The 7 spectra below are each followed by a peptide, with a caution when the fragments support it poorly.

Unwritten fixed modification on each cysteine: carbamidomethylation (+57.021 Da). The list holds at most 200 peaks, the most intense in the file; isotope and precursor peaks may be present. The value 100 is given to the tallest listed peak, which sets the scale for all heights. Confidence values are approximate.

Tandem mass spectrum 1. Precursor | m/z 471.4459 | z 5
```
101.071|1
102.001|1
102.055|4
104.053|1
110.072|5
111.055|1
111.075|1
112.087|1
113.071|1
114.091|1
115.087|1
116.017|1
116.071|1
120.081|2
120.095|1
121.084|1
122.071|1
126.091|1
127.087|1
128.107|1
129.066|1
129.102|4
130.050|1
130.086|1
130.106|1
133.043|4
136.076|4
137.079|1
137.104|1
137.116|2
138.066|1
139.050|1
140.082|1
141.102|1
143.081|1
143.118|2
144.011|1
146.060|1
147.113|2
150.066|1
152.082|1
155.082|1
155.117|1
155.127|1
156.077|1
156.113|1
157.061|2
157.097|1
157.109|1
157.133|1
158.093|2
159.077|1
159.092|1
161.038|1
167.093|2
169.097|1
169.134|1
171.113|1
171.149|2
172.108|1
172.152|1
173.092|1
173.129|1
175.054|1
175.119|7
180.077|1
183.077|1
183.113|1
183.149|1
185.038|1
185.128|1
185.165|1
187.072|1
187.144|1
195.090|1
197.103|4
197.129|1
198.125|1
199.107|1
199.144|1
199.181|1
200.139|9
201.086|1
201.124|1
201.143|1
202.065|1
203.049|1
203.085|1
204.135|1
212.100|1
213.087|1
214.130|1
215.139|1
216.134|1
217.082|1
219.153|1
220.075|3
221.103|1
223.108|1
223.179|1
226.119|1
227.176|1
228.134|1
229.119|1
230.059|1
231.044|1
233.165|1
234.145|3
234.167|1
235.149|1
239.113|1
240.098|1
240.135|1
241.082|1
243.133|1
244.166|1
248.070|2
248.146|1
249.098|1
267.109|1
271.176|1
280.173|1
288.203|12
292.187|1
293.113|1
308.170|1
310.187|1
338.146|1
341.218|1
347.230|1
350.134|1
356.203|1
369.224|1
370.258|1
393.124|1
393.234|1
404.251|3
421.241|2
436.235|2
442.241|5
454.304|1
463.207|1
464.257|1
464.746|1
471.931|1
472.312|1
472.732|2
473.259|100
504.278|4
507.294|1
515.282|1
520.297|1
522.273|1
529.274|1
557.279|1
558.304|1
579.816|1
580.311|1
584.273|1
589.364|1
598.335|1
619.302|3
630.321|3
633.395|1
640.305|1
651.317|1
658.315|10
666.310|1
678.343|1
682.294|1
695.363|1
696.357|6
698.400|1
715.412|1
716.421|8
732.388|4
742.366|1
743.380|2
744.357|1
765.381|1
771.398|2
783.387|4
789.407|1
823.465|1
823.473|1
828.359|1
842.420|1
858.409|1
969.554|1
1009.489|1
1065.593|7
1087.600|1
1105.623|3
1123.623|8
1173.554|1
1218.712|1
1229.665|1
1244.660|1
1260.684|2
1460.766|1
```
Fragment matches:
- y1, 185.128
- y2(2+), 157.097
- y4, 507.294
- y9, 969.554
- y10(3+), 356.203
- y11, 1123.623
- y12, 1260.684
- y13(2+), 695.363
- y14, 1460.766
- b3, 393.234
- b4, 522.273
- b5, 651.317
- b2-NH3, 248.146
- immonium Q, 101.071
- immonium E, 102.055
- immonium H, 110.072
- immonium H isotope, 111.075
Top candidate: K[+8.0142]QQEELEAEHGPGAPAR[+10.0083]PPQR[+10.0083]
Chance of being right: 60%
Could also be: anything else 40%

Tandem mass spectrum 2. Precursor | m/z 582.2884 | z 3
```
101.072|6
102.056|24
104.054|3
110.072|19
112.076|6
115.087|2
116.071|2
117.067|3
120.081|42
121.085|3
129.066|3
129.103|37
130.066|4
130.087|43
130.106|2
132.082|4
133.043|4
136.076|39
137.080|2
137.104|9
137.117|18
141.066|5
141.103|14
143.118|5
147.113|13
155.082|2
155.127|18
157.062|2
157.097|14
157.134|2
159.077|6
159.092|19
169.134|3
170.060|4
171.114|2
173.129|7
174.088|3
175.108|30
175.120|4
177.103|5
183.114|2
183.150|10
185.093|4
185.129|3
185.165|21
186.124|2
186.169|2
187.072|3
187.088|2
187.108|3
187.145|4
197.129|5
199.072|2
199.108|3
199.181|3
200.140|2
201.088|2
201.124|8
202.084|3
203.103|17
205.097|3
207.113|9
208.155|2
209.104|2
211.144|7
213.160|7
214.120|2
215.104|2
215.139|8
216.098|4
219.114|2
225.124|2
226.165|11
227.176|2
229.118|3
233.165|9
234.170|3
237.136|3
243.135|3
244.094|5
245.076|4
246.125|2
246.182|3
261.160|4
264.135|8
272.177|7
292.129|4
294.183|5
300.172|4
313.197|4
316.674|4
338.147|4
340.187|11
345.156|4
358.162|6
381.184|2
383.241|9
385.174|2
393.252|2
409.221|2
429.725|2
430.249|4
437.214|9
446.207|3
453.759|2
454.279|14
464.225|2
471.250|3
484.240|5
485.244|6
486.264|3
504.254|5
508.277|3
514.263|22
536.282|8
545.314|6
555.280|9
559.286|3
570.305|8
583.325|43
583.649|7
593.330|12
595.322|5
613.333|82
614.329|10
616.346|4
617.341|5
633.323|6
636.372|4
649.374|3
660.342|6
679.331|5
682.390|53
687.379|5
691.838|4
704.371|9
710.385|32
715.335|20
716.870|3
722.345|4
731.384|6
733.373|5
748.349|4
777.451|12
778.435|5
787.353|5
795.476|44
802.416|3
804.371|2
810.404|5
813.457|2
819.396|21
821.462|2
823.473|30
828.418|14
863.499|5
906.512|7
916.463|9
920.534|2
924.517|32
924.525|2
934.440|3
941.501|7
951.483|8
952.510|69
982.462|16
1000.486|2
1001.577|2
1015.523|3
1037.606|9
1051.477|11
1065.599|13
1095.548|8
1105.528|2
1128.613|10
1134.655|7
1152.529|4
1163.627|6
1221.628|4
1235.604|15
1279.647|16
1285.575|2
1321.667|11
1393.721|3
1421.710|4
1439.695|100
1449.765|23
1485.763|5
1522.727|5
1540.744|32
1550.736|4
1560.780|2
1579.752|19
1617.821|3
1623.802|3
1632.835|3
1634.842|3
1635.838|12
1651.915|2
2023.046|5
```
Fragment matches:
- y1, 155.127
- y2, 226.165
- y3, 313.197
- y5, 485.244
- y7, 715.335
- y8, 828.418
- y9, 941.501
- y9(2+), 471.250
- b2, 202.084
- y1-H2O, 137.117
- y2-H2O, 208.155
- y8-H2O, 810.404
- a2, 174.088
- immonium E, 102.056
- immonium C(cam), 133.043
Top candidate: NSIDCTLILTEGDSAK[+8.0142]
Chance of being right: 85%
Could also be: anything else 15%

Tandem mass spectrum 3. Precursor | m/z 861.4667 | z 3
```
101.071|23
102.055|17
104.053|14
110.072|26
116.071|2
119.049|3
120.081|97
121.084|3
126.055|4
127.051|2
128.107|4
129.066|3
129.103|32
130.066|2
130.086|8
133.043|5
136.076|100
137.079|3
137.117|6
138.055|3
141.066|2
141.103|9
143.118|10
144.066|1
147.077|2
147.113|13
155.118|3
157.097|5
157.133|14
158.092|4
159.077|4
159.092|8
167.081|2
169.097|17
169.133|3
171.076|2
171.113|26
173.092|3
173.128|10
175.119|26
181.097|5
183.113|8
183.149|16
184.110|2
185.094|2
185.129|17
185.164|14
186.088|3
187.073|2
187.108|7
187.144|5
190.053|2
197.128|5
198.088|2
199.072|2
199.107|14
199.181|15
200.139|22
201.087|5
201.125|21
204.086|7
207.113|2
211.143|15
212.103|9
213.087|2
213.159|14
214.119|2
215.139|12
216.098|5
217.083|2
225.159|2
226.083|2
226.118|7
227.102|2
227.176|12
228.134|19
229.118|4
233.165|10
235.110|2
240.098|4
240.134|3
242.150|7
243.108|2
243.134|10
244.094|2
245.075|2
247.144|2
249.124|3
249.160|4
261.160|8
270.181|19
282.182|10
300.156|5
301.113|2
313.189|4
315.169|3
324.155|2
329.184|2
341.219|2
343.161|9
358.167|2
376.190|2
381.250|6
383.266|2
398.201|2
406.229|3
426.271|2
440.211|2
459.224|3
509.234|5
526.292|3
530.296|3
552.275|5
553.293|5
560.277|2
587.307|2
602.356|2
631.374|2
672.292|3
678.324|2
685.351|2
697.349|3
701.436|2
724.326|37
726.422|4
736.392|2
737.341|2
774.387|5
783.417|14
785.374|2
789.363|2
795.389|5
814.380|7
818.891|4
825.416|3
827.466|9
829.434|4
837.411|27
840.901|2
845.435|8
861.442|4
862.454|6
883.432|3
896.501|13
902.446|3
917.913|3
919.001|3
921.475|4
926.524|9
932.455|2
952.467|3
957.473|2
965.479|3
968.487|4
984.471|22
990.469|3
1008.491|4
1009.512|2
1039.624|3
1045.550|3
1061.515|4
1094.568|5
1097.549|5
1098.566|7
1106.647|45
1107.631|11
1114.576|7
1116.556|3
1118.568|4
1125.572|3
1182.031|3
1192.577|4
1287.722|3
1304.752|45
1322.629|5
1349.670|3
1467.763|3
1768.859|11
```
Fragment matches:
- y1, 147.113
- y4, 406.229
- y7, 783.417
- y8, 896.501
- y10, 1106.647
- y12, 1304.752
- b2, 157.097
- b3, 270.181
- b4, 383.266
- b10, 926.524
- b12, 1114.576
- y1-NH3, 130.086
- y2-NH3(2+), 116.071
- y5-NH3, 552.275
- y12-NH3, 1287.722
- b12-NH3, 1097.549
- a2, 129.103
- internal-NIS, 315.169
- internal-ILN, 341.219
- internal-YPTP, 459.224
- immonium M, 104.053
- immonium Y, 136.076
- immonium Y isotope, 137.079
Top candidate: GVILNISSAAGMYPTPLLTLYSATK as its M+1 isotope
Chance of being right: 70%
Could also be: GVILN[+0.9840]ISSAAGMYPTPLLTLYSATK 5%; anything else 25%

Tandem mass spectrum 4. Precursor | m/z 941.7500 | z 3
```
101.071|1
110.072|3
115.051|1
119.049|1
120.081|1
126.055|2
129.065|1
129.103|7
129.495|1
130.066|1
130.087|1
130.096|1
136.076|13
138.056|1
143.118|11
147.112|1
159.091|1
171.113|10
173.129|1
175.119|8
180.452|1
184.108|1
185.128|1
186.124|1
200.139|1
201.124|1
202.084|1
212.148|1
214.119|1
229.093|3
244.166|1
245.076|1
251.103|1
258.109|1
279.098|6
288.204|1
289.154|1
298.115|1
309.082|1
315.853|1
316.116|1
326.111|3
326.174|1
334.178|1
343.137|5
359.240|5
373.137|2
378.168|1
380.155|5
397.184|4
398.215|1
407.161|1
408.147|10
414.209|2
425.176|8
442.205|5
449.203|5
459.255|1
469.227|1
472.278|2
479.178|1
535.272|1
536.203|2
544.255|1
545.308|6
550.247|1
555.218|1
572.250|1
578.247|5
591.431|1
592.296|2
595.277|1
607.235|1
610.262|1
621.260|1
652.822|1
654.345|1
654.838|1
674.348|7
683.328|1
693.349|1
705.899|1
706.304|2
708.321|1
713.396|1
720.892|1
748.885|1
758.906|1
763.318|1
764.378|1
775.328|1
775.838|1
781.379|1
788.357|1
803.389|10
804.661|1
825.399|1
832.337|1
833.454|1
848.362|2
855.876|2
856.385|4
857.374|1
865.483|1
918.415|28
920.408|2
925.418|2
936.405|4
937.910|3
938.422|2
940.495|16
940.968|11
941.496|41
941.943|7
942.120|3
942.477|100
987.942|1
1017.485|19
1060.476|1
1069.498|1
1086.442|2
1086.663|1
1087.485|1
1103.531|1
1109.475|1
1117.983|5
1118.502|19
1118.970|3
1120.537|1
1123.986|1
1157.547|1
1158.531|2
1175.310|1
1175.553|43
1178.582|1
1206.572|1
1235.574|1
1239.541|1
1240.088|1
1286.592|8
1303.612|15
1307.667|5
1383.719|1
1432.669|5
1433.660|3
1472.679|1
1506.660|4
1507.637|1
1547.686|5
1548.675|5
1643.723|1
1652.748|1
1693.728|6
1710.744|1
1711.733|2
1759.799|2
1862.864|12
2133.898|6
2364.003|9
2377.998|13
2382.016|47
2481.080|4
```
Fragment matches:
- y2, 212.148
- y4, 398.215
- y5, 535.272
- y6, 592.296
- y7, 693.349
- y8, 764.378
- y14, 1506.660
- y15, 1643.723
- y17(2+), 937.910
- y19, 2133.898
- y20(2+), 1117.983
- y21, 2382.016
- y22, 2481.080
- b2, 115.051
- b3, 229.093
- b4, 343.137
- b5, 442.205
- y20-NH3(2+), 1109.475
- y21-H2O, 2364.003
- b4-NH3, 326.111
- b5-NH3, 425.176
- b6-NH3, 572.250
- b8-H2O, 832.337
- b14-NH3(2+), 763.318
- a5, 414.209
- internal-QED, 373.137
- immonium Q, 101.071
- immonium H, 110.072
- immonium F, 120.081
Top candidate: GGNNVFTCVACHPQEDCIATGHADGK[+8.0142]
Chance of being right: 90%

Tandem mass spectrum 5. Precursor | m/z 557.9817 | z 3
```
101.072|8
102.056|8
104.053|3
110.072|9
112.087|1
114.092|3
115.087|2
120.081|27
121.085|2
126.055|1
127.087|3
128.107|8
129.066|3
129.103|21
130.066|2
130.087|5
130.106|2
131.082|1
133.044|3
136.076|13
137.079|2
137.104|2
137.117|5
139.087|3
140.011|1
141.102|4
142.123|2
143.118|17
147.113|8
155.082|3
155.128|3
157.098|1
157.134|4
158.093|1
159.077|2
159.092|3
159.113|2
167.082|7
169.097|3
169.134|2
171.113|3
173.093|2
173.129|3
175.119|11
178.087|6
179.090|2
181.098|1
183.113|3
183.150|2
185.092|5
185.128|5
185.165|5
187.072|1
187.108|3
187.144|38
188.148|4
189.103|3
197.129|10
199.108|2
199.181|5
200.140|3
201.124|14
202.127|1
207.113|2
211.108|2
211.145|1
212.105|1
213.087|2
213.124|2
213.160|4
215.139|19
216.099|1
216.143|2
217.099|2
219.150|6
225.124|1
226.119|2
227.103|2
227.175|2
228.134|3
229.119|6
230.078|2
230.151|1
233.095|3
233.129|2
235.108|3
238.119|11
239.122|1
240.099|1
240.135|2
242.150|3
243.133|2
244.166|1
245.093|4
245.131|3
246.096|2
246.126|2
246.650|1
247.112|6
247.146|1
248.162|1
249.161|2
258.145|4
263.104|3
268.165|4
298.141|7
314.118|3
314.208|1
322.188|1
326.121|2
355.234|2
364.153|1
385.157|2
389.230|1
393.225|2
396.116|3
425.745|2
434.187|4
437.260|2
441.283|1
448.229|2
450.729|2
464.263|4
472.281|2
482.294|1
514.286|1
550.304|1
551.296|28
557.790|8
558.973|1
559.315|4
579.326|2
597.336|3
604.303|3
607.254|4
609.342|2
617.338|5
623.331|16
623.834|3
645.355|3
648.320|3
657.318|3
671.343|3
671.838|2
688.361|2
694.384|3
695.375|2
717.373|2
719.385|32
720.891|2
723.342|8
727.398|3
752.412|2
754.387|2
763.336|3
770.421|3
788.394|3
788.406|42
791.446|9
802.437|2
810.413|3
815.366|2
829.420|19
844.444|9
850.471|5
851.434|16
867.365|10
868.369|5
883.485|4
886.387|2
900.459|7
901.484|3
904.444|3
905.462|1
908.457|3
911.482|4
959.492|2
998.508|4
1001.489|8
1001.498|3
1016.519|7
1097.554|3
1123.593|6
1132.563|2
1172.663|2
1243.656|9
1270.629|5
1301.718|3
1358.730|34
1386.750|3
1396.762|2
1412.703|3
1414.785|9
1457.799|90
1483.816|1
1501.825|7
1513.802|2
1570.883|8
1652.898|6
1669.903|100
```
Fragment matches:
- y1, 185.128
- y2, 242.150
- y3, 355.234
- y4(2+), 246.650
- y5, 579.326
- y9, 1132.563
- y10(2+), 623.331
- y11, 1358.730
- y12, 1457.799
- y13, 1570.883
- b2, 215.139
- b3, 314.208
- y2-NH3, 225.124
- y12-NH3(2+), 720.891
- b2-H2O, 197.129
- a2, 187.144
- immonium E, 102.056
- immonium H, 110.072
- a2 isotope, 188.148
- b2 isotope, 216.143
- y10(2+) isotope, 623.834
Top candidate: TLVLLR[+10.0083]EEESHIGR[+10.0083]
Chance of being right: 25%
Could also be: anything else 75%

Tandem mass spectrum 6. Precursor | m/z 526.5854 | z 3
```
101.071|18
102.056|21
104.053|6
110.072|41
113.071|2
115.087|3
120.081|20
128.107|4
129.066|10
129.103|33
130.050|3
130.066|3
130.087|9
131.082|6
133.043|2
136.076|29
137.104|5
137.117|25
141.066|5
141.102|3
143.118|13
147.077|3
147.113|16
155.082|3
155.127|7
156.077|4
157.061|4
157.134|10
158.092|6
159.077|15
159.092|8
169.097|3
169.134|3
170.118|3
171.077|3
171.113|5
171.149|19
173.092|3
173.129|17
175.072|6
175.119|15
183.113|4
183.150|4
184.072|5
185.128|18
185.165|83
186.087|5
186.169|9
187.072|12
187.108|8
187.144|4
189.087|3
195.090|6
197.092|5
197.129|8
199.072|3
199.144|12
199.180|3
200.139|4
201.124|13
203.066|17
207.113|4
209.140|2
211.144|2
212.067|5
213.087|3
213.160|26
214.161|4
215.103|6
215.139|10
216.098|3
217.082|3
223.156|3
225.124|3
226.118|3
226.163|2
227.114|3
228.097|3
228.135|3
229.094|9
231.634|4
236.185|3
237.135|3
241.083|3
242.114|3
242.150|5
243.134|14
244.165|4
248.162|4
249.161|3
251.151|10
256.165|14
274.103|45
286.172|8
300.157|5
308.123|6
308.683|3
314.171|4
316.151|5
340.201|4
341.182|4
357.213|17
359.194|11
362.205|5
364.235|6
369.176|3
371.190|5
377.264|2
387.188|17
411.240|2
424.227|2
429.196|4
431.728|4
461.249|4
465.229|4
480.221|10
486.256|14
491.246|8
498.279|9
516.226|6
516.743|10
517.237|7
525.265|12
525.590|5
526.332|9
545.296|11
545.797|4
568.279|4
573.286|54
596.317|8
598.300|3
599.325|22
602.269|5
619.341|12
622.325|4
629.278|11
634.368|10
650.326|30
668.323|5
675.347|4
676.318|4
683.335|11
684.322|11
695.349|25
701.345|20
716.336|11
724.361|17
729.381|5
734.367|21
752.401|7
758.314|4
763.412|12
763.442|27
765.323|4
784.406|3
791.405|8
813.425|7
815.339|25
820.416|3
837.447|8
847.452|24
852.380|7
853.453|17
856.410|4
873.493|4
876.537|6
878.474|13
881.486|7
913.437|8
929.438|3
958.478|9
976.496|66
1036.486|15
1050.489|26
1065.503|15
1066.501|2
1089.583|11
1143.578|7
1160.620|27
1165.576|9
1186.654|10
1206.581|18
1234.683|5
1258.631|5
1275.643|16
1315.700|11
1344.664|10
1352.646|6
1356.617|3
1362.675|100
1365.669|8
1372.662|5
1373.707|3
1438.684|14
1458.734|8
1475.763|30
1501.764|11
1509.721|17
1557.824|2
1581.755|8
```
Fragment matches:
- y1, 185.128
- y2, 256.165
- y3, 371.190
- y5, 629.278
- y6, 758.314
- y7, 815.339
- b2, 251.151
- b4, 480.221
- b6, 650.326
- b7, 763.412
- a2, 223.156
- immonium E, 102.056
- immonium H, 110.072
Top candidate: HLNDLGIGEEEDAR[+10.0083]
Chance of being right: 75%
Could also be: anything else 25%

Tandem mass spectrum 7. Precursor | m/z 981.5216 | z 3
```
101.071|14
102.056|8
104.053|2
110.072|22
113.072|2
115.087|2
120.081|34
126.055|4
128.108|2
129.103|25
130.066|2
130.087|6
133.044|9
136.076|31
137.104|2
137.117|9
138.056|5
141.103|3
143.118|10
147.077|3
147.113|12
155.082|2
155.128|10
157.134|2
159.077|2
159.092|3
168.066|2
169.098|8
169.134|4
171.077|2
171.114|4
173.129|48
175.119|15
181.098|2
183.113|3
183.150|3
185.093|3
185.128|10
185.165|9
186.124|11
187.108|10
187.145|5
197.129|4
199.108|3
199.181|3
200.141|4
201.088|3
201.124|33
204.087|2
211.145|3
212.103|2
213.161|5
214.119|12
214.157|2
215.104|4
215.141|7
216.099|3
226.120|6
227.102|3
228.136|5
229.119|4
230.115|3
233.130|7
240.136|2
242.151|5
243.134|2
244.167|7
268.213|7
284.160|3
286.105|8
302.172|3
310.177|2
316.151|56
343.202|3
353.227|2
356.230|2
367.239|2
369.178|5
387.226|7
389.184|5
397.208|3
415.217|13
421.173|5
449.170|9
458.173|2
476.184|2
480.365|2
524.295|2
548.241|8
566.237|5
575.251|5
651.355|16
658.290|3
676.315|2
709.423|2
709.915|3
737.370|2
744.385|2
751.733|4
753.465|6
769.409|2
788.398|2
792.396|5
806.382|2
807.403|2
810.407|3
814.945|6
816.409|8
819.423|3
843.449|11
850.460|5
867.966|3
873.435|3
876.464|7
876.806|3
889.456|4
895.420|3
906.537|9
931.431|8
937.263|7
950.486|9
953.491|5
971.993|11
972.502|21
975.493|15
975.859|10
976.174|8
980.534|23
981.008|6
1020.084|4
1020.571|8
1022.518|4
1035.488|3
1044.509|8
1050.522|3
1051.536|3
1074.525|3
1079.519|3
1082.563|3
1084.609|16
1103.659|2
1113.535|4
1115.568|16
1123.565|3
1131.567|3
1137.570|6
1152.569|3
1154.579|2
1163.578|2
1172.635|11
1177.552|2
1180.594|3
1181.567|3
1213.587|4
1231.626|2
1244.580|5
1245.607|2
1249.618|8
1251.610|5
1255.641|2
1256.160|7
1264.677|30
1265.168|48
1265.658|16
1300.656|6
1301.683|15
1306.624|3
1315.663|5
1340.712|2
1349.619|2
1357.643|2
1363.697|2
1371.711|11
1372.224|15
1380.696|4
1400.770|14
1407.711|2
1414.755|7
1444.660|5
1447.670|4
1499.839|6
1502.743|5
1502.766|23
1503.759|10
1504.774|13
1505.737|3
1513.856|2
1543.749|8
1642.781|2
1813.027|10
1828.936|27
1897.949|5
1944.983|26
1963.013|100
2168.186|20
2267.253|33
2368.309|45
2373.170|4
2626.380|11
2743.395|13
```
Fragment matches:
- y1, 155.128
- y2, 268.213
- y4, 480.365
- y7, 753.465
- y10, 1103.659
- y13(2+), 709.423
- y19(2+), 1020.084
- y20, 2168.186
- y20(2+), 1084.609
- y21, 2267.253
- y22, 2368.309
- y23(2+), 1264.677
- y25(2+), 1371.711
- b2, 201.124
- b3, 316.151
- b4, 415.217
- b5, 575.251
- y1-H2O, 137.117
- y13-NH3, 1400.770
- y14-NH3, 1513.856
- y23-NH3(2+), 1256.160
- b2-H2O, 183.113
- b4-H2O, 397.208
- b6-H2O, 658.290
- b10-H2O, 1113.535
- b21-NH3(2+), 1115.568
- a2, 173.129
- a4, 387.226
- p-NH3(3+), 975.859
- internal-DVCT, 476.184
- immonium Q, 101.071
- immonium E, 102.056
- immonium H, 110.072
- immonium C(cam), 133.044
- y25(2+) isotope, 1372.224
Top candidate: SLDVCTVENIHSGISQVDK[+8.0142]VGSELVLK[+8.0142]
Chance of being right: 90%

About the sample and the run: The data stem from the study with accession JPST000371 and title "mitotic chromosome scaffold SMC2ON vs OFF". Material from Gallus gallus was analysed. Mitotic chromosome scaffolds isolated from SILAC-labelled cells with SMC2 on or off, mixed, digested and analysed by LC-MS/MS with HCD on an LTQ Orbitrap Velos. Digest: trypsin. The measurements were made on LTQ Orbitrap Velos.